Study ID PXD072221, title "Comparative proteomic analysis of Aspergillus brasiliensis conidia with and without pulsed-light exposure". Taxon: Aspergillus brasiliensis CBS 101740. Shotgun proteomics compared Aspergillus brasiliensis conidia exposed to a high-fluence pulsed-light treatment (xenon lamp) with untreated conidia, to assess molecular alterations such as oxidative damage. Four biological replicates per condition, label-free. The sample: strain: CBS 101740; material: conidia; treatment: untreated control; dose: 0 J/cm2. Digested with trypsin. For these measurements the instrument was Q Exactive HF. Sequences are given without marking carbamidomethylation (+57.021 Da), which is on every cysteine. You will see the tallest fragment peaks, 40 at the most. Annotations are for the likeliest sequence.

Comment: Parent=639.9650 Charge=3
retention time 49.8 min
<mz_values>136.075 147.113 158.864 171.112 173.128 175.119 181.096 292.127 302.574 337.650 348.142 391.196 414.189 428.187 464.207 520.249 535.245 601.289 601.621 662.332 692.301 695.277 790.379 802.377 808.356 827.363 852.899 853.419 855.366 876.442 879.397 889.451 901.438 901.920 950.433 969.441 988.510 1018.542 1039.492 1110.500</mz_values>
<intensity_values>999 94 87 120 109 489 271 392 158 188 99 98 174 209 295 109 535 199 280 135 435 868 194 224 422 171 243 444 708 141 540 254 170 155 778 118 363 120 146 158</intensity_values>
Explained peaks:
* 175.119 = y_1 +R
* 464.207 = y_4 +SSD
* 535.245 = y_5 +A
* 695.277 = y_6 +C
* 348.142 = y_6(2+)
* 808.356 = y_7 +L
* 879.397 = y_8 +A
* 950.433 = y_9 +A
* 692.301 = b_6
* 855.366 = b_7 +Y
* 428.187 = b_7(2+)
* 1039.492 = b_9 +LA
* 520.249 = b_9(2+)
* 337.650 = b_6-H2O(2+)
* 136.075 = Y immonium
Assignment: TRDATM[Oxidation]YLAALCASSDR (secure, 99%)
Molecular formula: C77H128N24O29S2; Share of listed intensity explained: 58%; From protein: Nephrocystin 3-like N-terminal domain-containing protein (ASPBRDRAFT_162737, A0A1L9U5M6); Residues: 1373-1389; Neutral mass: 1916.873 Da